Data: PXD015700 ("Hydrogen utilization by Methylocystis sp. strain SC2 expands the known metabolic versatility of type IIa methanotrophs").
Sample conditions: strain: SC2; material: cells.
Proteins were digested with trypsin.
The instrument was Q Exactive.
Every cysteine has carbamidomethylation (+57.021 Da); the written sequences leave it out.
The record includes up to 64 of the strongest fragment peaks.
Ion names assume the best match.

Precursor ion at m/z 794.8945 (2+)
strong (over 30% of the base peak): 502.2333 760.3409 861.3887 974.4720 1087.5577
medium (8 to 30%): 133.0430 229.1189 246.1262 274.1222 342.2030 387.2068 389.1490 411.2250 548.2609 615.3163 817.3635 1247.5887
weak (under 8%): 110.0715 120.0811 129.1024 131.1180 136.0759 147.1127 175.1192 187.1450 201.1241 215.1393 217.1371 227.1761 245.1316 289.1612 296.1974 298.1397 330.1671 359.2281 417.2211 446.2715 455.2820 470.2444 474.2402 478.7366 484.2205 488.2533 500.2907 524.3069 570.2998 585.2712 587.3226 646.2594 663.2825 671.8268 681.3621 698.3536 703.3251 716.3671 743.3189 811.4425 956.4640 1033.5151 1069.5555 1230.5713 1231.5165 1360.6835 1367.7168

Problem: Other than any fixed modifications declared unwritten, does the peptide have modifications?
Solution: The answer is no.

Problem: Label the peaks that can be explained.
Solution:
mz,ion
175.1192,y1 +R
289.1612,y2 +N
417.2211,y3 +Q
548.2609,y4 +M
663.2825,y5 +D
760.3409,y6 +P
861.3887,y7 +T
974.4720,y8 +L
1087.5577,y9 +L
1247.5887,y10 +C
1360.6835,y11 +L
229.1189,b2 +ID
342.2030,b3 +L
502.2333,b4 +C
615.3163,b5 +L
646.2594,y5-17
743.3189,y6-17
956.4640,y8-18
478.7366,y8-18^2
1069.5555,y9-18
1230.5713,y10-17
484.2205,b4-18
811.4425,b7-18
201.1241,a2
474.2402,a4
587.3226,a5
187.1450,LT-28 internal
215.1393,LT internal
227.1761,LL internal
246.1262,LC-28 internal
274.1222,LC internal
387.2068,LCL internal
389.1490,DLC internal
488.2533,CLLT internal
500.2907,LCLL internal
133.0430,immonium C(cam)

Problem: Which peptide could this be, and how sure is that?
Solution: IDLCLLTPDMQNR
Est. probability: 99%